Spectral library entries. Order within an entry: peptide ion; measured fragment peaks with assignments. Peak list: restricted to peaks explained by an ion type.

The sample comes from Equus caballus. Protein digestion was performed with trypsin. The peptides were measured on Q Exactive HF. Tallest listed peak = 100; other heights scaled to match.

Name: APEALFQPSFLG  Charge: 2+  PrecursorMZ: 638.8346
```text
x=169.10 y=22.84 "b2"
x=189.12 y=60.55 "y2"
x=298.14 y=100.00 "b3"
x=314.15 y=32.20 "int(PSF-H2O)"
x=332.16 y=17.98 "int(PSF)"
x=369.18 y=31.59 "b4"
x=411.22 y=21.23 "int(PEAL)"
x=454.27 y=21.98 "a5"
x=482.26 y=28.71 "b5"
x=629.33 y=32.91 "b6"
x=757.39 y=26.20 "b7"
```
Estimated probability: 99%